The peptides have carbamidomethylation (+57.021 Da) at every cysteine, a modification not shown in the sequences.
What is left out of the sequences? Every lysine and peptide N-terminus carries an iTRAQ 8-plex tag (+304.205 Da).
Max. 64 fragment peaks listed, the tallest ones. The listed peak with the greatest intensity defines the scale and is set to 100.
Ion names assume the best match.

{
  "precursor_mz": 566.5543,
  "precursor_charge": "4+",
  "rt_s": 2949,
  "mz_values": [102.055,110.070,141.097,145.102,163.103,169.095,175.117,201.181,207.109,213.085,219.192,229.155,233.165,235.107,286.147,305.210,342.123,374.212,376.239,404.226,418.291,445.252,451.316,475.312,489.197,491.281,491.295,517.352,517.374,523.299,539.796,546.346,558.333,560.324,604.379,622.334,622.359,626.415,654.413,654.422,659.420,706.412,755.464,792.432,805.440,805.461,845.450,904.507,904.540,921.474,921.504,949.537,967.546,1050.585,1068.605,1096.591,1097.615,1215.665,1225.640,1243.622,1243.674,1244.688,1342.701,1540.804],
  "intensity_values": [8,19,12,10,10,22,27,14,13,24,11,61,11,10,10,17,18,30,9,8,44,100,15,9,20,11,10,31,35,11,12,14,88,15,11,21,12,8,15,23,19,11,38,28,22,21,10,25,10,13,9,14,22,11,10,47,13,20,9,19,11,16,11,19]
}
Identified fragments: 102.055 immonium E, 110.070 immonium H, 175.117 y1+, 213.085 int. PD, 235.107 int. SF, 286.147 y2-NH3+, 305.210 intact tag, 374.212 y3+, 418.291 b1+, 445.252 y4+, 489.197 int. PDEF, 539.796 b7-H2O++, 558.333 y5+, 622.334 b8++, 626.415 a3+, 654.422 b3+, 755.464 b4+, 792.432 y7+, 921.474 y8+, 949.537 b6-H2O+, 967.546 b6+, 1096.591 b7+, 1215.665 a8+, 1225.640 b8-H2O+, 1243.674 b8+, 1342.701 b9+, 1540.804 b11-H2O+
Assignment: IVHTPDEFVESFLAAQR
Confidence in the match: 0.99
Other contenders: n/a
Modified residues: only the fixed ones
Formula: C96[13C]7H159N26[15N]O30
Calculated mass: 2262.1951 Da
Precursor mass error: -3.1 ppm
Share of listed intensity explained: 54%
Backbone bonds with an ion: 12 of 16
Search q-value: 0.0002
Neutral mass: 2262.188 Da

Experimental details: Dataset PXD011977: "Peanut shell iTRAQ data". Sample source (organism): Arachis hypogaea. Sample details: run type: fraction series; material: shell; extract: high-pH reversed-phase peptide fraction; itraq channels: mixed treatment conditions. Digestion was done with trypsin. Instrument | TripleTOF 5600.